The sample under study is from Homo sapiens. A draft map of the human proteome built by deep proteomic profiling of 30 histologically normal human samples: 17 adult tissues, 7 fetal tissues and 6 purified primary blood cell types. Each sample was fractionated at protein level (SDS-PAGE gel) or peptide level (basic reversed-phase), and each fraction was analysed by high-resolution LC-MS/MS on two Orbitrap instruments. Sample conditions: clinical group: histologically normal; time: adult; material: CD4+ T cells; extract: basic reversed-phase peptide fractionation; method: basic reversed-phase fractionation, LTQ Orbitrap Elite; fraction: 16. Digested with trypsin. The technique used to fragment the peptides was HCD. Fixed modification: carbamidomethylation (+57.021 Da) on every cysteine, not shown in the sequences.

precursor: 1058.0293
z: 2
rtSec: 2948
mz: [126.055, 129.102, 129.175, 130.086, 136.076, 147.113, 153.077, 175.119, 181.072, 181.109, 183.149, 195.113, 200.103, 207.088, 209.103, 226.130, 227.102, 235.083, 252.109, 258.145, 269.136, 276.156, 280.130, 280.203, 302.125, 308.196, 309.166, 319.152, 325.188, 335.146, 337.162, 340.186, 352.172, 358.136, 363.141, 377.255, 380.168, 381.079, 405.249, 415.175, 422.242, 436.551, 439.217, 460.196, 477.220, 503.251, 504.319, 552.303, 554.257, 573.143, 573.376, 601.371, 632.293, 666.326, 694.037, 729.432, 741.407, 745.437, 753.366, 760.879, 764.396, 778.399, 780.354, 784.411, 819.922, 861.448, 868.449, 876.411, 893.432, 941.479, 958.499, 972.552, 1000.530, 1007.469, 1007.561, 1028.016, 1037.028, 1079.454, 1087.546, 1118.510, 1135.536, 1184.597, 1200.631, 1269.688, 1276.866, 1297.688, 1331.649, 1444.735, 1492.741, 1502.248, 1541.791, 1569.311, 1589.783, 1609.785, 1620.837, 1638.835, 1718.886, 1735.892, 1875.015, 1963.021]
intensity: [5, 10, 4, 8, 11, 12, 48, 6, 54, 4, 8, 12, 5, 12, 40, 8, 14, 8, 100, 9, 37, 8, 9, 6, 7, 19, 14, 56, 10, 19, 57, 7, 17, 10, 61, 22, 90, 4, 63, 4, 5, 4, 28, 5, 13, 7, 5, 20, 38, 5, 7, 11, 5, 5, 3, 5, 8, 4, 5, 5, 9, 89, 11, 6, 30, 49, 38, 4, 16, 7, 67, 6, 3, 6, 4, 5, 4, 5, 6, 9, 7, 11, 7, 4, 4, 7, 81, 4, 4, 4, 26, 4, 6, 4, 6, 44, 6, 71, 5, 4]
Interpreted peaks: 147.11: y1 +K, 276.16: y2 +E, 439.22: y3 +Y, 552.30: y4 +L, 778.40: y6 +PE, 893.43: y7 +D, 1007.47: y8 +N, 1135.54: y9 +Q, 1331.65: y11 +PV, 666.33: y11^2, 1444.74: y12 +I, 1541.79: y13 +P, 1638.84: y14 +P, 819.92: y14^2, 1735.89: y15 +P, 868.45: y15^2, 181.07: b1 +[+43.0058]-H, 252.11: b2 +A, 380.17: b3 +Q, 477.22: b4 +P, 784.41: b7 +PPI, 129.10: y1-H2O, 130.09: y1-NH3, 258.15: y2-H2O, 1118.51: y9-NH3, 1620.84: y14-H2O, 363.14: b3-NH3, 460.20: b4-NH3, 153.08: a1, 352.17: a3, 195.11: int. PP, 200.10: int. AQ, 227.10: int. PE, 308.20: int. PPI, 325.19: int. PVQ, 340.19: int. PEL, 358.14: int. QND, 405.25: int. PPPI, 503.25: int. PELY, 504.32: int. PPIPV, 554.26: int. PVQND, 601.37: int. PPPIPV, 632.29: int. PELYE, 136.08: Imm-Y
ID: [+43.0058]-HAQPPPIPVQNDPELYEK
ID confidence: very strong
Elemental formula: C95H143N25O30
Monoisotopic mass: 2114.0433 Da
Intensity explained: 65%
Protein match: SR-related and CTD-associated factor 8 (SCAF8, Q9UPN6)
Position in protein: 1222-1239
Protein's organism: Homo sapiens
Observed mass: 2114.044 Da